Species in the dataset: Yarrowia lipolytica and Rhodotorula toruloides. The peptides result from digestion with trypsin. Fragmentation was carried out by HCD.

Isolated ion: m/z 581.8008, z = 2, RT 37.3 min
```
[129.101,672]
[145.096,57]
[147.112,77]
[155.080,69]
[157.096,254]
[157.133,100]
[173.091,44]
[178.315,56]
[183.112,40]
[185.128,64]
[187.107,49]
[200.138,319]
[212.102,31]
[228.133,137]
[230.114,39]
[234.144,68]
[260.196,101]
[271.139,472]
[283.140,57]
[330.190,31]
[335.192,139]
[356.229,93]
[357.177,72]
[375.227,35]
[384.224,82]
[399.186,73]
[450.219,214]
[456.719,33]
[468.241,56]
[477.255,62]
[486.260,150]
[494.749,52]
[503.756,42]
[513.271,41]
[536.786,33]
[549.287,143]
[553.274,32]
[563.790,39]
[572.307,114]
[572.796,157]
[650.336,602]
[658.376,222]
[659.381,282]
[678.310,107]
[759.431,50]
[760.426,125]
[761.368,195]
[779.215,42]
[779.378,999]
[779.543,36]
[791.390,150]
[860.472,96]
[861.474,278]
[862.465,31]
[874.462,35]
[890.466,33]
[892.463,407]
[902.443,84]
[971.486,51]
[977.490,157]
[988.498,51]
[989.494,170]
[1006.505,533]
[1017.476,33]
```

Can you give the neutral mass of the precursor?
Applying (m/z − 1.00728) × 2 yields 1161.587 Da.

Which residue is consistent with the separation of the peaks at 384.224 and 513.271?
Gap of 129.047 observed, consistent with residue mass 129.043 for glutamate (E).

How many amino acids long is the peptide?
It has 11 residues.

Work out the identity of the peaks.
a2 at 129.101, y1 at 147.112, b2 at 157.096, internal NL-CO at 200.138, internal NL at 228.133, y2 at 234.144, b3 at 271.139, y3 at 335.192, a4 at 356.229, internal NLE at 357.177, b4 at 384.224, y4 at 450.219, y9-H2O^2 at 494.749, y9^2 at 503.756, b5 at 513.271, y5 at 549.287, prec-H2O^2 at 572.796, y6 at 650.336, y7-H2O at 761.368, y7 at 779.378, y8 at 892.463, y9-H2O at 988.498, y9 at 1006.505

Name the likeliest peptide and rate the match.
GVNLETVDTSK - secure, 99%

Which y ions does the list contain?
y1, y2, y3, y4, y5, y6, y7, y8 and y9.